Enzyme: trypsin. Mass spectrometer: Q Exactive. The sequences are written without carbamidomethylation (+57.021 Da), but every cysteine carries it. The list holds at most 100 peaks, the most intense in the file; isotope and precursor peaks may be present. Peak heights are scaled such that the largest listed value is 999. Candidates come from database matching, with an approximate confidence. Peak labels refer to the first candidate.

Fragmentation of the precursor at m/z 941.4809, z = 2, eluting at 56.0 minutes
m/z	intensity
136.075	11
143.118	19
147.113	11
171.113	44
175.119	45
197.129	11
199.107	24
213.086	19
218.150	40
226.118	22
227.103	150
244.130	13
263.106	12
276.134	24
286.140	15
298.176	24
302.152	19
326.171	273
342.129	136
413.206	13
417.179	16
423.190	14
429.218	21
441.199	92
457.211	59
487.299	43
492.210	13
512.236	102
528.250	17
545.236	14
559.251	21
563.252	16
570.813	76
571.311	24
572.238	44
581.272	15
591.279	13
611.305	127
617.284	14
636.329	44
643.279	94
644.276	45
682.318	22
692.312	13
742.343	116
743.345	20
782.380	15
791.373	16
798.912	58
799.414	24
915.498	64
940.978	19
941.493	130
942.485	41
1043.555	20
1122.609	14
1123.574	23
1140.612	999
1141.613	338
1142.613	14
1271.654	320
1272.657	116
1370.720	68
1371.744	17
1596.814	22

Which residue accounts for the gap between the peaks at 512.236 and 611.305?
The gap equals 99.069 and corresponds to valine (V), which has a residue mass of 99.068.

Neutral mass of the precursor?
By the relation M = (m/z − 1.00728) × 2, M is 1880.947 Da.

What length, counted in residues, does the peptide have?
19 residues in total.

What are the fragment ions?
175.119 y1 +R; 487.299 y5; 915.498 y10; 1043.555 y11 +Q; 1140.612 y12 +P; 570.813 y12++; 1271.654 y13 +M; 636.329 y13++; 1370.720 y14 +V; 1596.814 y16 +PE; 798.912 y16++; 171.113 b2 +AV; 286.140 b3 +D; 512.236 b5 +PE; 611.305 b6 +V; 742.343 b7 +M; 1122.609 y12-H2O; 143.118 a2; 199.107 internal PE-CO; 213.086 internal DP; 226.118 internal PQ; 227.103 internal PE; 326.171 internal PEV; 342.129 internal DPE; 441.199 internal VDPE; 457.211 internal PEVM; 571.311 y12++ M+1; 743.345 b7 M+1; 799.414 y16++ M+1; 1141.613 y12 M+1; 1142.613 y12 M+2; 1272.657 y13 M+1

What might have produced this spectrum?
AVDPEVMPQGGTNVGAALR (99%)

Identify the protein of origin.
BatB protein (batB, Q1D0M3), residues 163 to 181.